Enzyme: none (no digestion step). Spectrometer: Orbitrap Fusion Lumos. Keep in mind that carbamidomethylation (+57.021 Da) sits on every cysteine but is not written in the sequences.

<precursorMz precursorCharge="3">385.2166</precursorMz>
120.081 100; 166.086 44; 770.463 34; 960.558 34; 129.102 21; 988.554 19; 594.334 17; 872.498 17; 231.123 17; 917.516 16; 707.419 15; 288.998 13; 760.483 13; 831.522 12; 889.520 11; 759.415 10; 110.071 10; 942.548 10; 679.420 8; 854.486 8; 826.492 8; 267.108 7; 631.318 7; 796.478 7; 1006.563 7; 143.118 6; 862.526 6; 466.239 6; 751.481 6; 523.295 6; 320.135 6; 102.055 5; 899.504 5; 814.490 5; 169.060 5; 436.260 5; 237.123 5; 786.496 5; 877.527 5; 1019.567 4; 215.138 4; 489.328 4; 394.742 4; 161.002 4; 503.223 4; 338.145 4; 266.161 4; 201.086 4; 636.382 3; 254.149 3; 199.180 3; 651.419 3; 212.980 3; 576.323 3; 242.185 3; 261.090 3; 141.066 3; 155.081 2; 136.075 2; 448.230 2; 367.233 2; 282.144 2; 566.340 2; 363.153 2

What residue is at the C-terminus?
Phenylalanine (F).

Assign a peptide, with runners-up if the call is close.
1. (-17.03)-QGLLKKHEAF: 99%

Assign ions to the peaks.
m/z 102.055: immonium E
m/z 110.071: immonium H
m/z 120.081: immonium F
m/z 141.066: a2
m/z 166.086: y1
m/z 169.060: b2
m/z 201.086: internal-EA
m/z 237.123: y2
m/z 242.185: internal-LK
m/z 254.149: a3
m/z 266.161: internal-KH
m/z 267.108: internal-HE
m/z 282.144: b3
m/z 320.135: internal-HEA-H2O
m/z 338.145: internal-HEA
m/z 394.742: b7²⁺
m/z 466.239: internal-KHEA
m/z 503.223: y4
m/z 523.295: internal-KKHE
m/z 631.318: y5
m/z 651.419: b6
m/z 759.415: y6
m/z 770.463: b7-H2O
m/z 854.486: y7-H2O
m/z 872.498: y7
m/z 889.520: a8
m/z 899.504: b8-H2O
m/z 917.516: b8
m/z 960.558: a9
m/z 988.554: b9

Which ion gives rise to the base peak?
The peak at m/z 120.081 is the ion immonium F, which here means the immonium ion of phenylalanine.